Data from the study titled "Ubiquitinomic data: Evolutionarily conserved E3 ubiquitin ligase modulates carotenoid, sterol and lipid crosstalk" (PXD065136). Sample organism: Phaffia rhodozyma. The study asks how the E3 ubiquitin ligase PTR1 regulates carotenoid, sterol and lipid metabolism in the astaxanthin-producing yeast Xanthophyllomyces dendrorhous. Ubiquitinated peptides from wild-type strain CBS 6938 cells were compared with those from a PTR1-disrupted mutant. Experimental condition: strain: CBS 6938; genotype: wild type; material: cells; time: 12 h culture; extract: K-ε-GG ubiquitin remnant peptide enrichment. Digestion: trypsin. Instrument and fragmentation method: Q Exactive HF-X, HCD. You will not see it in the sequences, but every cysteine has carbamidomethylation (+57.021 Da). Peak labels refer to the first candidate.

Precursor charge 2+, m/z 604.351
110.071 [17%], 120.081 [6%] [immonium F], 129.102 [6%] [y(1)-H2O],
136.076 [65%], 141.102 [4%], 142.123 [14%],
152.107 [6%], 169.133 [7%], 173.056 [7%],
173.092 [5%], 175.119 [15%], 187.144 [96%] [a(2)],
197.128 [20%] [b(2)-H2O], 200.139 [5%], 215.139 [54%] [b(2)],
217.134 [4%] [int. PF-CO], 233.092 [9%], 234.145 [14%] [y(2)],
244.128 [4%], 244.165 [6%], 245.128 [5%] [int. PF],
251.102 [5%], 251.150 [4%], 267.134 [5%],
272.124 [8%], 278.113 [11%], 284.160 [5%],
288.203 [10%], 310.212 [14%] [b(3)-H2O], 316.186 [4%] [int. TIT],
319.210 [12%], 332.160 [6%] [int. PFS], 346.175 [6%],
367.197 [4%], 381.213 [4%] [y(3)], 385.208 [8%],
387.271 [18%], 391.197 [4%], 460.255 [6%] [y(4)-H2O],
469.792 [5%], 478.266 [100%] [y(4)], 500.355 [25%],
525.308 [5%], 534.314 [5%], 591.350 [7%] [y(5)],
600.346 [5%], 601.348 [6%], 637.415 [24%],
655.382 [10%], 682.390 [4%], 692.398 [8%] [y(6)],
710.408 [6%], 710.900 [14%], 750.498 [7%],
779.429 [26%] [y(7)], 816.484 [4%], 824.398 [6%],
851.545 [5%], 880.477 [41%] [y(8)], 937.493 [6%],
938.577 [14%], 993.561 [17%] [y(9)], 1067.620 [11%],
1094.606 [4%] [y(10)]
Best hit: LTITSTIPFSK
Probability correct: 99%
Next best: none in contention
Elemental formula: C56H94N12O17; Intensity explained: 51%; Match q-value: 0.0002; Precursor neutral mass: 1206.687 Da